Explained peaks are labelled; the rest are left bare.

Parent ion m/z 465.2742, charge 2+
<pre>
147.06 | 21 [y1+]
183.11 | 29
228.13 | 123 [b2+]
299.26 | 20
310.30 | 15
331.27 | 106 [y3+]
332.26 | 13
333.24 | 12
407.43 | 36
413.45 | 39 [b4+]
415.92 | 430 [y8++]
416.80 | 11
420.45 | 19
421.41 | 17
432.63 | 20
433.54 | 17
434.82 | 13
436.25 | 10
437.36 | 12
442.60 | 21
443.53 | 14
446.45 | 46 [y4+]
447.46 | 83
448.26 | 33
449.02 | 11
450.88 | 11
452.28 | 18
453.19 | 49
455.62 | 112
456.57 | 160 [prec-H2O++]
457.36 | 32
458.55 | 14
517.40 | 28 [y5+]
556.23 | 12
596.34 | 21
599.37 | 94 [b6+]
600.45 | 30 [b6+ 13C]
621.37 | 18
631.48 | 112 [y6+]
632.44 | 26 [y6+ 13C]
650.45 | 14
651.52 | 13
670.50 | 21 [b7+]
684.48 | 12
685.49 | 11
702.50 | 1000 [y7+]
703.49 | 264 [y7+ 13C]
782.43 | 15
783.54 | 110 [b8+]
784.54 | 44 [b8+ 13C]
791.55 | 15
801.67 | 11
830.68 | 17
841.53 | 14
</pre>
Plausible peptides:
1. VKANADAIK: very strong
Mods: none
Chemical formula: C40H72N12O13
Theoretical neutral mass: 928.5342 Da
Share of listed intensity explained: 76%
Cleavages seen: 8 of 8
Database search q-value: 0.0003

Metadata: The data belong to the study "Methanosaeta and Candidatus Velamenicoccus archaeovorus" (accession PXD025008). Conditions of this sample: run type: fraction series; organism: Methanosaeta and Candidatus Velamenicoccus archaeovorus (enrichment culture); material: cells; medium: methanogenic medium with limonene as carbon source; fraction: gel slice 10. Digestion enzyme: trypsin. Spectra from LTQ Orbitrap Velos, fragmentation method CID. The fragment scans are low resolution (about ±0.5 m/z).